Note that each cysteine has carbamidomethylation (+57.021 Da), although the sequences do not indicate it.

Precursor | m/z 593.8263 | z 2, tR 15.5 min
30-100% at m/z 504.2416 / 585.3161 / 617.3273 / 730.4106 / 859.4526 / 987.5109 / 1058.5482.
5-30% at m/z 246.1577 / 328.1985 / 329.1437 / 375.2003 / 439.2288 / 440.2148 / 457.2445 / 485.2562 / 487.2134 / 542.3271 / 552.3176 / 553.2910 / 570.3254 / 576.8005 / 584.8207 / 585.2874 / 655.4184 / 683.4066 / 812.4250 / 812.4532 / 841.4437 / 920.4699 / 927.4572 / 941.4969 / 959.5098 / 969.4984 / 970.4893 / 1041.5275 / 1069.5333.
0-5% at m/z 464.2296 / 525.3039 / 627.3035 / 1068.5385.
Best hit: KAQELIEEAR
Estimated confidence: leaning, 65%
Next best: KAQEIIEEAR (doubtful, 30%)
The sequence fits with Ile and with Leu.
Measured neutral mass: 1185.638 Da
Matched peaks under the best match:
1058.5482,y9
859.4526,y7
730.4106,y6
617.3273,y5
987.5109,y8
585.3161,precursor-17(2+)
504.2416,y4
485.2562,y8-18(2+)
246.1577,y2
970.4893,y8-17
570.3254,b5
542.3271,a5
375.2003,y3
328.1985,b3
941.4969,b8
584.8207,precursor-18(2+)
683.4066,b6
457.2445,b4
440.2148,b4-17
655.4184,a6
841.4437,y7-18
812.4532,b7
1041.5275,y9-17
329.1437,internal AQE
969.4984,y8-18
552.3176,b5-18
487.2134,y4-17
439.2288,b4-18

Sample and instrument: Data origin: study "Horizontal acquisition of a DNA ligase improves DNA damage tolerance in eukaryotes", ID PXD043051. This sample is of Adineta vaga origin. Bdelloid rotifer Adineta vaga was exposed to X-ray radiation and its soluble proteome was compared with non-irradiated animals at several times after irradiation. The aim was to find proteins induced by ionizing radiation, such as a horizontally acquired DNA ligase. Sample details: material: whole animal soluble protein extract. The proteins underwent trypsin digestion. Mass spectrometer: timsTOF Pro.